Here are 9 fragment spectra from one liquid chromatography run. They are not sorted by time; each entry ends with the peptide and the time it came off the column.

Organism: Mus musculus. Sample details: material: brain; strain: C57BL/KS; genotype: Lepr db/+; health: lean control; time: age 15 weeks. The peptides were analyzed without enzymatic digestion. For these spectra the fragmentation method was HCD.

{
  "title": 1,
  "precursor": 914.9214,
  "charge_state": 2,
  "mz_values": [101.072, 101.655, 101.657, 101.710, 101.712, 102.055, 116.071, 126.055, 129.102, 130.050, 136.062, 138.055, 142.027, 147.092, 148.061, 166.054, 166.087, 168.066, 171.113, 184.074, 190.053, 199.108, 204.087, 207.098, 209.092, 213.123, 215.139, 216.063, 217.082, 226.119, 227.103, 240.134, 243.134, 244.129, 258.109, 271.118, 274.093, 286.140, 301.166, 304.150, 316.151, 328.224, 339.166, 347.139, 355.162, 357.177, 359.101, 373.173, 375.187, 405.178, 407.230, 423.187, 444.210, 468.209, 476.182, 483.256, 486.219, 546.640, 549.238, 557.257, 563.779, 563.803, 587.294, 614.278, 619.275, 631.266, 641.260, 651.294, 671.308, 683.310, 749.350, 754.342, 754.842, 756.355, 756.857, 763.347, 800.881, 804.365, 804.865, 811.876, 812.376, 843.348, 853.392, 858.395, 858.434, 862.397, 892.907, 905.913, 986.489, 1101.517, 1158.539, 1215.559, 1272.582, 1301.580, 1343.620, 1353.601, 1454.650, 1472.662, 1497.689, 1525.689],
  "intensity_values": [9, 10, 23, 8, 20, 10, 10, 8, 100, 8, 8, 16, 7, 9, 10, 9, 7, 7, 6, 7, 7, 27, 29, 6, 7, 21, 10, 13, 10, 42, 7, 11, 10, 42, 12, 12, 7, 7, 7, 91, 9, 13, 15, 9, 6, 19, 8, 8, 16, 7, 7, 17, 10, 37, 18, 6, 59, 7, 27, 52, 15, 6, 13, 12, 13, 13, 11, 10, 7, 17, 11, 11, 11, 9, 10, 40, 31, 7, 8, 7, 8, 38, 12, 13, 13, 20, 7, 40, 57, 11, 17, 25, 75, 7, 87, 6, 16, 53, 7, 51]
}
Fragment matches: 207.098 = y2 +TS; 304.150 = y3 +P; 375.187 = y4 +A; 858.434 = y8; 986.489 = y10 +AG; 1101.517 = y11 +D; 1158.539 = y12 +G; 1215.559 = y13 +G; 1272.582 = y14 +G; 1343.620 = y15 +A; 1472.662 = y16 +E; 800.881 = y17 2+ +K; 858.395 = y18 2+ +D; 357.177 = b3 +(+42.01)-ADK; 486.219 = b4 +E; 557.257 = b5 +A; 614.278 = b6 +G; 843.348 = b9 +GGD; 1353.601 = b14; 1454.650 = b15 +T; 1525.689 = b16 +A; 763.347 = b16 2+; 811.876 = b17 2+ +P; 862.397 = b18 2+ +T; 286.140 = y3-H2O; 339.166 = b3-H2O; 468.209 = b4-H2O; 754.342 = b16-H2O 2+; 853.392 = b18-H2O 2+; 1497.689 = a16; 905.913 = parent-H2O 2+; 171.113 = internal PT-CO; 199.108 = internal PT; 226.119 = internal AGP; 244.129 = internal DK; 258.109 = internal EAG; 355.162 = internal DKE-H2O; 373.173 = internal DKE; 444.210 = internal DKEA; 102.055 = immonium E; 754.842 = b16-H2O 2+ isotope; 812.376 = b17 2+ isotope
Leading candidate: (+42.01)-ADKEAGGGDAGPRETAPTS (firm, 99%)
Recorded at 19.0 min

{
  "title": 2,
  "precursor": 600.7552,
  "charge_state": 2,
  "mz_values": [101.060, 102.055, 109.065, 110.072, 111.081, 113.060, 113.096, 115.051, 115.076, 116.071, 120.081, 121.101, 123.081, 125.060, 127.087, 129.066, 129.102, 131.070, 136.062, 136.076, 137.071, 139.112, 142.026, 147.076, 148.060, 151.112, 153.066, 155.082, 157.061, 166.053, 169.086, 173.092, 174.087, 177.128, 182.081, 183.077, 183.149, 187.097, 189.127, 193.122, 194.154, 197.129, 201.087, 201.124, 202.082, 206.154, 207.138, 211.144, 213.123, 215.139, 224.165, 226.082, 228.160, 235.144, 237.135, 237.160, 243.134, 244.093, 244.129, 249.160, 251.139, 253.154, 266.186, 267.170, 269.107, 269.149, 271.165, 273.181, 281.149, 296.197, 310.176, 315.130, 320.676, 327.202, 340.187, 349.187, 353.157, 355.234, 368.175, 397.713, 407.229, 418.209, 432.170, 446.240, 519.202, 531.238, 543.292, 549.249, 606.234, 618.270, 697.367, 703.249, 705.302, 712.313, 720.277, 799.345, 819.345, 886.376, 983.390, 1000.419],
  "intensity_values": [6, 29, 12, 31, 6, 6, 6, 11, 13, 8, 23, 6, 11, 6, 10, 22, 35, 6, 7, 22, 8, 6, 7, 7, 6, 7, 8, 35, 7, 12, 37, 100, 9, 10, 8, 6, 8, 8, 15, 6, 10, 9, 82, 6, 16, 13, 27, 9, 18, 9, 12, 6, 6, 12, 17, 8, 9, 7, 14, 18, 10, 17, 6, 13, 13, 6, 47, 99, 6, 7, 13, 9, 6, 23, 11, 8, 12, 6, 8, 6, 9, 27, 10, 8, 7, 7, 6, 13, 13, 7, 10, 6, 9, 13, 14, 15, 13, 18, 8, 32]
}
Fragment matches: 182.081 = y1 +Y; 281.149 = y2 +V; 418.209 = y3 +H; 549.249 = y4 +M; 712.313 = y5 +Y; 799.345 = y6 +S; 886.376 = y7 +S; 1000.419 = y8 +N; 201.087 = b2 +AE; 315.130 = b3 +N; 531.238 = y4-H2O; 983.390 = y8-NH3; 183.077 = b2-H2O; 173.092 = a2; 368.175 = internal MHV; 432.170 = internal YMH; 519.202 = internal SYMH; 102.055 = immonium E; 110.072 = immonium H; 136.076 = immonium Y
Leading candidate: AENSSYMHVY (firm, 99%)
Recorded at 37.8 min

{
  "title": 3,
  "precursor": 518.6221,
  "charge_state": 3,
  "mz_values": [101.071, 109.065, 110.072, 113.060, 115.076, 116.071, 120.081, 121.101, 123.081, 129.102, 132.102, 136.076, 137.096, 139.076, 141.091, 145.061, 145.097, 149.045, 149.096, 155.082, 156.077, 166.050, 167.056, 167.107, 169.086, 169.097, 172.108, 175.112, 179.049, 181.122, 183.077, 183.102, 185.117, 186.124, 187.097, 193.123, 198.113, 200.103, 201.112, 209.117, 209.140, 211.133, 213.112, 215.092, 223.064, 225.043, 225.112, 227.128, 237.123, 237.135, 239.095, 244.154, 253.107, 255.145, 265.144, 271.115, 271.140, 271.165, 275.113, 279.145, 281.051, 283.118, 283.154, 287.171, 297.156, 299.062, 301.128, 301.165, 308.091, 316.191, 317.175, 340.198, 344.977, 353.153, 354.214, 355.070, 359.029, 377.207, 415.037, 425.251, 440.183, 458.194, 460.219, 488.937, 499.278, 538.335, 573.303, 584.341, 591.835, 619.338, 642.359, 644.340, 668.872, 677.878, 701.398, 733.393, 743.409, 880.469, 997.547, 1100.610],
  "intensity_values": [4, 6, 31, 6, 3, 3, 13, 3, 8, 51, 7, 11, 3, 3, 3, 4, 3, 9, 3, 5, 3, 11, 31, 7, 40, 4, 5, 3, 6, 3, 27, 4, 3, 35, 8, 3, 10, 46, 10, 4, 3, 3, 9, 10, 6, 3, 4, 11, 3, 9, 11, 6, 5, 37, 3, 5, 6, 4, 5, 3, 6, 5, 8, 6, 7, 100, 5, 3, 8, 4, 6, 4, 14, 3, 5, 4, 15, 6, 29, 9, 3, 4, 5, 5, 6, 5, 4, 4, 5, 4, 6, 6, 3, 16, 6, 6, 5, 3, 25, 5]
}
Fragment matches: 255.145 = y2 +HV; 354.214 = y3 +V; 425.251 = y4 +A; 538.335 = y5 +I; 701.398 = y6 +Y; 997.547 = y9 +PAQ; 499.278 = y9 2+; 591.835 = y11 2+ +GK; 642.359 = y12 2+ +T; 677.878 = y13 2+ +A; 200.103 = b2 +AQ; 271.140 = b3 +A; 237.135 = y2-H2O; 668.872 = y13-H2O 2+; 733.393 = y14-NH3 2+; 183.077 = b2-NH3; 172.108 = a2; 287.171 = internal TGK; 297.156 = internal PAQ; 460.219 = internal PAQY; 573.303 = internal PAQYI; 644.340 = internal PAQYIA; 101.071 = immonium Q; 110.072 = immonium H; 136.076 = immonium Y
Leading candidate: AQATGKPAQYIAVHV (firm, 99%)
Recorded at 42.6 min

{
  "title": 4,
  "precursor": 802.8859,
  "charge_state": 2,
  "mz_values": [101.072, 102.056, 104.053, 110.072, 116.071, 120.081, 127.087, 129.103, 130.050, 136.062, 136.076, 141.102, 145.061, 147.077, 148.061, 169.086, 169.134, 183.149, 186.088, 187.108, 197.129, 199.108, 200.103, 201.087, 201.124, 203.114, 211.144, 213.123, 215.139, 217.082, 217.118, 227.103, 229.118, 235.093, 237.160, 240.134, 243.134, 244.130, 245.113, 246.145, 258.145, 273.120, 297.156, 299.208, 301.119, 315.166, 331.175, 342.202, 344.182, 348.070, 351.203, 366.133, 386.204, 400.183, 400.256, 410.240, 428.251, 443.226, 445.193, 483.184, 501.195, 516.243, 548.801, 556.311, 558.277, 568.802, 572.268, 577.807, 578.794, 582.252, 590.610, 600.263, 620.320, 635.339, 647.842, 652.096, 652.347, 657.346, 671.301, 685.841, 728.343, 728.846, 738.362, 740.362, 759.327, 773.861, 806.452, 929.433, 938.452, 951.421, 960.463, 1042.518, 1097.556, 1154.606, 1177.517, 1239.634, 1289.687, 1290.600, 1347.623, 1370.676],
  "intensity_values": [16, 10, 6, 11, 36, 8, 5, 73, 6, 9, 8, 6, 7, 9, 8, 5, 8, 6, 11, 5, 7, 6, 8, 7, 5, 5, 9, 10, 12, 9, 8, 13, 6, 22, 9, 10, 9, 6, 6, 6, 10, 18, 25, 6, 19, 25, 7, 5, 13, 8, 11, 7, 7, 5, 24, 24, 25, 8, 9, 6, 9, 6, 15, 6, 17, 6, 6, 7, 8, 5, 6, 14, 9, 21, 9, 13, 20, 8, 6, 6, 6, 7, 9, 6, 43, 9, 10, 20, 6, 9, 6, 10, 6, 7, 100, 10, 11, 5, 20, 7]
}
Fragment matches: 148.061 = y1 +E; 235.093 = y2 +S; 366.133 = y3 +M; 951.421 = y9; 1177.517 = y11 +PE; 1290.600 = y12 +L; 1347.623 = y13 +G; 738.362 = y14 2+ +K; 130.050 = b1 +(+42.01)-S; 258.145 = b2 +K; 315.166 = b3 +G; 428.251 = b4 +L; 1097.556 = b10; 1239.634 = b12 +AA; 620.320 = b12 2+; 1370.676 = b13 +M; 685.841 = b13 2+; 217.082 = y2-H2O; 240.134 = b2-H2O; 297.156 = b3-H2O; 410.240 = b4-H2O; 102.056 = a1; 400.256 = a4; 299.208 = internal KGL; 104.053 = immonium M
Leading candidate: (+42.01)-SKGLPEARTDAAMSE (firm, 99%)
Recorded at 35.5 min

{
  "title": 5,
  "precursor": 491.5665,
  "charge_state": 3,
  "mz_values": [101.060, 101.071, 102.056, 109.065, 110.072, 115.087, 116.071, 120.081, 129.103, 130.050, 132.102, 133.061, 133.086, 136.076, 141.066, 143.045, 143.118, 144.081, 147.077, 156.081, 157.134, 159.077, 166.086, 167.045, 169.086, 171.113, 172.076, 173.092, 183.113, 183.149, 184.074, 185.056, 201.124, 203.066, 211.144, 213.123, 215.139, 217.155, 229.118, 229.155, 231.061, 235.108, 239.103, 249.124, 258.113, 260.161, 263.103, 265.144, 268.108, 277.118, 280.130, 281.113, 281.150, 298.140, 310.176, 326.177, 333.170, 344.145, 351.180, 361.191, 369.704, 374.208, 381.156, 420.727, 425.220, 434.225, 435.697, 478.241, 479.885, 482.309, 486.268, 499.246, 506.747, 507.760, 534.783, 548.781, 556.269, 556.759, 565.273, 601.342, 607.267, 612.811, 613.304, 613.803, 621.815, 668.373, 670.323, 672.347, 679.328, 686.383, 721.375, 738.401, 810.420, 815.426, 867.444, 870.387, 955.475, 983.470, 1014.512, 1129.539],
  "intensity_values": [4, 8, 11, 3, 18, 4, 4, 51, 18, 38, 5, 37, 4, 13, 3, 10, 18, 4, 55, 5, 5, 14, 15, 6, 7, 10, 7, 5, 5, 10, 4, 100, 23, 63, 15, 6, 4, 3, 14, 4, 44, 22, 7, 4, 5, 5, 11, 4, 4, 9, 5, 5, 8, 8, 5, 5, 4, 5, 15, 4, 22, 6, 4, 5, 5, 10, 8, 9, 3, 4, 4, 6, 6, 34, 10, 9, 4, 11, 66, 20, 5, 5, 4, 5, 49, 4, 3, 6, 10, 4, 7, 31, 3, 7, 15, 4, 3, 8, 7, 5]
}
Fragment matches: 147.077 = y1 +Q; 260.161 = y2 +L; 601.342 = y5 +RQG; 738.401 = y6 +H; 369.704 = y6 2+; 867.444 = y7 +E; 434.225 = y7 2+; 1014.512 = y8 +F; 507.760 = y8 2+; 1129.539 = y9 +D; 565.273 = y9 2+; 621.815 = y10 2+ +L; 679.328 = y11 2+ +D; 231.061 = b2 +DD; 344.145 = b3 +L; 607.267 = b10 2+; 130.050 = y1-NH3; 721.375 = y6-NH3; 361.191 = y6-NH3 2+; 425.220 = y7-H2O 2+; 499.246 = y8-NH3 2+; 556.269 = y9-H2O 2+; 556.759 = y9-NH3 2+; 612.811 = y10-H2O 2+; 613.304 = y10-NH3 2+; 670.323 = y11-H2O 2+; 203.066 = a2; 143.118 = internal GL-CO; 171.113 = internal GL; 201.124 = internal DL-CO; 229.118 = internal DL; 235.108 = internal DF-CO; 249.124 = internal FE-CO; 263.103 = internal DF; 277.118 = internal FE; 101.071 = immonium Q; 102.056 = immonium E; 110.072 = immonium H; 120.081 = immonium F; 613.803 = y10-NH3 2+ isotope
Leading candidate: DDLDFEHRQGLQ (firm, 99%)
Recorded at 40.2 min

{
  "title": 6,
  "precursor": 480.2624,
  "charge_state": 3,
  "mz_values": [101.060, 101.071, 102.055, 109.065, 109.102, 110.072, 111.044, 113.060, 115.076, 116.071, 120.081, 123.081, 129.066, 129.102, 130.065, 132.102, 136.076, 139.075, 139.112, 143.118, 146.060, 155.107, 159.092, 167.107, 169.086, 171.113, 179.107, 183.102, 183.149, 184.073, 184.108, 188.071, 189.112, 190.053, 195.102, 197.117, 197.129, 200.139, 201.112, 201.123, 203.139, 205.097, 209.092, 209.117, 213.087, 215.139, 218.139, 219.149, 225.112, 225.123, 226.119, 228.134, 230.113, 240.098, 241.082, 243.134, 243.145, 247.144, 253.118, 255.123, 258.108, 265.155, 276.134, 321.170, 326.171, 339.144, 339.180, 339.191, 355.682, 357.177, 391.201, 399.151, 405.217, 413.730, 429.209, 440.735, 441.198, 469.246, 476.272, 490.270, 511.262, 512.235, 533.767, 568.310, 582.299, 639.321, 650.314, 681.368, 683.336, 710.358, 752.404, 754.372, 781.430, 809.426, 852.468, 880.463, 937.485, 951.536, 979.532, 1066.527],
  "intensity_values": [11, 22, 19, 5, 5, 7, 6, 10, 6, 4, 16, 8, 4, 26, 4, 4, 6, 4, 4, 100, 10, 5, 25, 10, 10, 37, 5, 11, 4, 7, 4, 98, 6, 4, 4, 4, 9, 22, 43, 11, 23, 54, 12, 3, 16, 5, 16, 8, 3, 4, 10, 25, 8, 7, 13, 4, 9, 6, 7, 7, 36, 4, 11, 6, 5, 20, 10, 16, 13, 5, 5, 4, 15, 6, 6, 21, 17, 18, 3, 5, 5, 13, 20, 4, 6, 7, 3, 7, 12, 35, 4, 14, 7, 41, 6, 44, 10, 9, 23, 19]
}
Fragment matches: 203.139 = y2 +LA; 171.113 = b2 +AV; 681.368 = b7; 752.404 = b8 +A; 809.426 = b9 +G; 405.217 = b9 2+; 880.463 = b10 +A; 440.735 = b10 2+; 979.532 = b11 +V; 490.270 = b11 2+; 143.118 = a2; 781.430 = a9; 852.468 = a10; 951.536 = a11; 228.134 = internal GAV; 240.098 = internal GEA-H2O; 258.108 = internal GEA; 357.177 = internal VQE; 511.262 = internal PRGEA; 582.299 = internal PRGEAA; 101.071 = immonium Q; 102.055 = immonium E
Leading candidate: AVPRGEAAGAVQELA (firm, 99%)
Recorded at 41.9 min

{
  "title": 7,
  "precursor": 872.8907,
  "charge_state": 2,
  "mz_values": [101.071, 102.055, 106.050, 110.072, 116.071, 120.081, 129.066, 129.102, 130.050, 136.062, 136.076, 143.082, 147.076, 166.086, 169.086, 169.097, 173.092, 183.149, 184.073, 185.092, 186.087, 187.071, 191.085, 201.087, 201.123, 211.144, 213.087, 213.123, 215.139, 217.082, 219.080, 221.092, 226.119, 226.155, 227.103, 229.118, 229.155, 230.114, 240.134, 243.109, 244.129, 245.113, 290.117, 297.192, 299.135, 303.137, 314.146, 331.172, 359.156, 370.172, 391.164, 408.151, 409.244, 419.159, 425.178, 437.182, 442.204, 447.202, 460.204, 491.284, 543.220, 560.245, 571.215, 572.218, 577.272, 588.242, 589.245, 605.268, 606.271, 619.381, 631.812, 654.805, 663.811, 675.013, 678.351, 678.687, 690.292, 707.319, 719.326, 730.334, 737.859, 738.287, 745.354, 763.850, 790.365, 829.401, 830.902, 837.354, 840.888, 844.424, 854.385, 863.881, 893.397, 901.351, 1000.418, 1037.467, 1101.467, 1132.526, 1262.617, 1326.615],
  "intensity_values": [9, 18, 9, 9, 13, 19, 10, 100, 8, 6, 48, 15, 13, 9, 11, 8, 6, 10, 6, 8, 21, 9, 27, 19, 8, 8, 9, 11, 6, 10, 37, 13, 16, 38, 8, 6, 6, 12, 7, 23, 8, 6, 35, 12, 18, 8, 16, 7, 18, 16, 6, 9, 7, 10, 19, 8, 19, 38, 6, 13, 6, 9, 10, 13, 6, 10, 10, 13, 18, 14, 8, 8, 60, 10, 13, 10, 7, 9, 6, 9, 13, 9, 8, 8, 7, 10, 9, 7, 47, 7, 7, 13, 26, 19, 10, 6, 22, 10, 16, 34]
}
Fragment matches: 437.182 = y3 +RDM(+15.99); 738.287 = y5 +WD; 901.351 = y6 +Y; 1000.418 = y7 +V; 1101.467 = y8 +T; 1326.615 = y10 +PK; 663.811 = y10 2+; 763.850 = y12 2+ +AE; 219.080 = b2 +SM; 290.117 = b3 +A; 419.159 = b4 +E; 745.354 = b7 +PKT; 844.424 = b8 +V; 654.805 = b11 2+ +YWD; 790.365 = b13 2+ +RD; 217.082 = y2-CH4SO; 837.354 = y6-CH4SO; 1037.467 = y8-CH4SO; 1262.617 = y10-CH4SO; 631.812 = y10-CH4SO 2+; 719.326 = y11-H2O 2+; 191.085 = a2; 391.164 = a4; 840.888 = parent-CH4SO 2+; 863.881 = parent-H2O 2+; 102.055 = immonium E; 136.076 = immonium Y
Leading candidate: SMAEPKTVYWDRDM(+15.99) (firm, 99%)
Recorded at 41.6 min

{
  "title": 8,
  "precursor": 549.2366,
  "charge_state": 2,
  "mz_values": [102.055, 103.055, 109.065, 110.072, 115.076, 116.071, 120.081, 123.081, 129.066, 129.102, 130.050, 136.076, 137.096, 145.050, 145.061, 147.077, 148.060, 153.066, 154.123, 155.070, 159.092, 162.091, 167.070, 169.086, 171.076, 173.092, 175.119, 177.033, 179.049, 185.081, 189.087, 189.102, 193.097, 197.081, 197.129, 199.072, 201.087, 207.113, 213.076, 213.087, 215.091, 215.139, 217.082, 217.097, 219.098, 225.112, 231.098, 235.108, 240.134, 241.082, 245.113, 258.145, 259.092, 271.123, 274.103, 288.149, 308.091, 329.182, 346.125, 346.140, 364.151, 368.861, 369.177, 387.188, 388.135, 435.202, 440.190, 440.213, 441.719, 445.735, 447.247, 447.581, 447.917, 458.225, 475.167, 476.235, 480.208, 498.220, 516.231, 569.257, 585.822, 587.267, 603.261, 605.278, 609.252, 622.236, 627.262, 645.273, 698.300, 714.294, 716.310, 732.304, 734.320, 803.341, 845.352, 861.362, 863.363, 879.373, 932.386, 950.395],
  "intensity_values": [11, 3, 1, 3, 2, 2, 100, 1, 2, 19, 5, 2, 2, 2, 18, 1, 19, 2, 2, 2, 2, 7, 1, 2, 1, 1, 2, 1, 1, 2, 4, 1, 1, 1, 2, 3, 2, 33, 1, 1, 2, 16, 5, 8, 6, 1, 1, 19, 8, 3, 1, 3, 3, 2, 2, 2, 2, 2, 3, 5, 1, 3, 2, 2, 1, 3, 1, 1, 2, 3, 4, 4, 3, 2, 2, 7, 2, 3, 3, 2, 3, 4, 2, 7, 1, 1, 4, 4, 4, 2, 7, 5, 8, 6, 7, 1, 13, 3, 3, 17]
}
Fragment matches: 148.060 = y1 +E; 219.098 = y2 +A; 476.235 = y4 +KE; 605.278 = y5 +E; 734.320 = y6 +E; 863.363 = y7 +E; 235.108 = b2 +FS; 364.151 = b3 +E; 622.236 = b5 +EE; 879.373 = b7 +KE; 440.190 = b7 2+; 130.050 = y1-H2O; 201.087 = y2-H2O; 458.225 = y4-H2O; 587.267 = y5-H2O; 716.310 = y6-H2O; 845.352 = y7-H2O; 217.097 = b2-H2O; 346.140 = b3-H2O; 861.362 = b7-H2O; 207.113 = a2; 189.087 = internal SE-CO; 199.072 = internal SE-H2O; 217.082 = internal SE; 231.098 = internal EE-CO; 240.134 = internal EK-H2O; 241.082 = internal EE-H2O; 258.145 = internal EK; 259.092 = internal EE; 329.182 = internal KEA; 346.125 = internal SEE; 369.177 = internal EEK-H2O; 387.188 = internal EEK; 388.135 = internal EEE; 475.167 = internal SEEE; 516.231 = internal EEEK; 102.055 = immonium E; 120.081 = immonium F
Leading candidate: FSEEEKEAE (firm, 99%)
Recorded at 13.3 min

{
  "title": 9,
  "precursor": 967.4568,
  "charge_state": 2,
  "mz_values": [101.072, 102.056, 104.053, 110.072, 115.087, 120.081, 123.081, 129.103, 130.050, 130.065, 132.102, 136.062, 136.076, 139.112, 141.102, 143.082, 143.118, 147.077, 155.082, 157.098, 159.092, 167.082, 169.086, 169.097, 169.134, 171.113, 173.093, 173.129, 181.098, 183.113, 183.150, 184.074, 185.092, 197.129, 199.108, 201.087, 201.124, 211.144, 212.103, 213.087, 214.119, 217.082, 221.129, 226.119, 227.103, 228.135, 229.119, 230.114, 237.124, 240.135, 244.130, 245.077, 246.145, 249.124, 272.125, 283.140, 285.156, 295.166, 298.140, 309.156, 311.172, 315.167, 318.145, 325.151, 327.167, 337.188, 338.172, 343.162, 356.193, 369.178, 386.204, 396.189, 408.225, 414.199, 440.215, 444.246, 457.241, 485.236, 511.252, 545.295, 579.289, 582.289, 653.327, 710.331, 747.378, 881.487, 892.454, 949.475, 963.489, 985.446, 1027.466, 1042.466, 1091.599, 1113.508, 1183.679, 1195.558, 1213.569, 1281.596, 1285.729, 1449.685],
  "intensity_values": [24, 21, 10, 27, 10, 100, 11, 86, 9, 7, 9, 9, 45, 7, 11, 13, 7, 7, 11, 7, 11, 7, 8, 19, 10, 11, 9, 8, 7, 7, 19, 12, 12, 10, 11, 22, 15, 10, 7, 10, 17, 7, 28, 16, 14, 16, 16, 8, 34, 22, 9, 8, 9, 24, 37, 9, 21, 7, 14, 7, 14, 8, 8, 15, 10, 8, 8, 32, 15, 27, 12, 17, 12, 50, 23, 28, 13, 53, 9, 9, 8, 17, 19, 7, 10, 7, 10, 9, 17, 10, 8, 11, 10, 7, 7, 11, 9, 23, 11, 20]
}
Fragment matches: 237.124 = y2 +FA; 338.172 = y3 +T; 985.446 = y9; 1042.466 = y10 +G; 1113.508 = y11 +A; 1281.596 = y13 +PA; 201.087 = b2 +AE; 272.125 = b3 +A; 343.162 = b4 +A; 414.199 = b5 +A; 485.236 = b6 +A; 582.289 = b7 +P; 653.327 = b8 +A; 892.454 = b11 +PAA; 949.475 = b12 +G; 1449.685 = b17; 325.151 = b4-H2O; 396.189 = b5-H2O; 173.093 = a2; 244.130 = a3; 315.167 = a4; 386.204 = a5; 457.241 = a6; 212.103 = internal GPG; 214.119 = internal AAA; 226.119 = internal AGP; 240.135 = internal AAP; 283.140 = internal PGQ; 285.156 = internal AAAA; 311.172 = internal AAAP; 337.188 = internal APAP; 408.225 = internal PAPAA; 101.072 = immonium Q; 102.056 = immonium E; 104.053 = immonium M; 120.081 = immonium F
Leading candidate: AEAAAAPAPAAGPGQMSFTFA (good, 90%)
Recorded at 81.0 min